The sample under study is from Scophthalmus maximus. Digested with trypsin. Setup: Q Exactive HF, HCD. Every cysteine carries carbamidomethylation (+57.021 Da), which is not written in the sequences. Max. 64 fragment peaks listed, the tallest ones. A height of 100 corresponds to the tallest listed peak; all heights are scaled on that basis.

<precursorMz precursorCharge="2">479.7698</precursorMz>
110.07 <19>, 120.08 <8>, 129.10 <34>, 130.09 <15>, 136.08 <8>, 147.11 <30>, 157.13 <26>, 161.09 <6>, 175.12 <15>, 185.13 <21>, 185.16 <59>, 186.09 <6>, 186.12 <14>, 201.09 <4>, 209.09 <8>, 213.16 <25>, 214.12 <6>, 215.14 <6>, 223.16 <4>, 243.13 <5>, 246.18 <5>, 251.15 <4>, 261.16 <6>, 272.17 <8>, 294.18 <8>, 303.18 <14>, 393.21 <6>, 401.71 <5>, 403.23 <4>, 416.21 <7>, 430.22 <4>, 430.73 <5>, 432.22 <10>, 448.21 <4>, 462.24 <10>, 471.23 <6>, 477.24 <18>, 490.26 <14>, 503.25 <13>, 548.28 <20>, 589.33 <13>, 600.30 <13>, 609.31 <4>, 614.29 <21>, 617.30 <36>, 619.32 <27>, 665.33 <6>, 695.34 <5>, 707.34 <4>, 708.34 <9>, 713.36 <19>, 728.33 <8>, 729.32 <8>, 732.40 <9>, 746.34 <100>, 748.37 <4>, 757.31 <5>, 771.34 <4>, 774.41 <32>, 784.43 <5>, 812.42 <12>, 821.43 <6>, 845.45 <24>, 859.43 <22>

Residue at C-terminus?
Lysine, K.

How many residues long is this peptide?
10 residues in total.

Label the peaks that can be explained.
y1-H2O at 129.10 | y8 at 774.41 | y1 at 147.11 | a2 at 157.13 | y9 at 845.45 | b2 at 185.13 | y1-NH3 at 130.09 | y5 at 490.26 | y6 at 589.33 | b9 at 812.42 | y2 at 261.16 | y4 at 403.23

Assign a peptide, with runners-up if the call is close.
* IAGQVSAANK (prob. 85%)
* IAGQVASANK (prob. 10%)
Different peptides fit this precursor.